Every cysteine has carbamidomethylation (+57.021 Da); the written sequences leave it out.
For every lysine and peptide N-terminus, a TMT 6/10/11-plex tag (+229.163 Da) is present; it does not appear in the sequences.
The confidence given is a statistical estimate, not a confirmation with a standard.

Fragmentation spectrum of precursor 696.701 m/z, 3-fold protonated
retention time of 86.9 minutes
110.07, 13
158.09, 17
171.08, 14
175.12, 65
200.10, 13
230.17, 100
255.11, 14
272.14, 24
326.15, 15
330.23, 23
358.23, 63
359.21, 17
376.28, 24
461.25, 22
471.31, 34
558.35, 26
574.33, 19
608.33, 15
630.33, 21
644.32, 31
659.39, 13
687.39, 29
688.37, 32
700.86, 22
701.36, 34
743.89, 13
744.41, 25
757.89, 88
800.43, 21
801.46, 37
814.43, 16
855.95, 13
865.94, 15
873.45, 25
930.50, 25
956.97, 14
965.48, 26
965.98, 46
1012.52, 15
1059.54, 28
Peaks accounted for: 175.12 = y1; 461.25 = y4; 574.33 = y5; 688.37 = y6; 801.46 = y7; 930.50 = y8; 1059.54 = y9; 608.33 = y10^2; 701.36 = y12^2; 865.94 = y15^2; 358.23 = b1; 471.31 = b2; 558.35 = b3; 687.39 = b4; 744.41 = b5; 873.45 = b6; 644.32 = b9^2; 700.86 = b10^2; 757.89 = b11^2; 814.43 = b12^2; 158.09 = y1-17; 272.14 = y2-17; 1012.52 = b7-17; 855.95 = b13-18^2; 330.23 = a1; 659.39 = a4; 230.17 = cleaved tag
Sequences that fit: {"QISEGEREELNLTANR": "high"}
Modifications: only the fixed ones; Molecular formula: C83[13C]4H147N26[15N]O32; Theoretical neutral mass: 2087.0810 Da; Backbone bonds with an ion: 13 of 15; Protein match: BAG family molecular chaperone regulator 2 (BAG2, A0A287AV76); Organism: Sus scrofa; Residues whose order the peaks leave open: T13-N15

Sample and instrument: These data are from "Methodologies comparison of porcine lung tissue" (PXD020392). Species sampled: Sus scrofa domesticus. Sample conditions: material: lung tissue; tmt mix: control and hydrogen sulfide inhalation lung samples; fraction: fraction 4. Protein cleavage by trypsin. These are HCD spectra acquired on Orbitrap Fusion Lumos.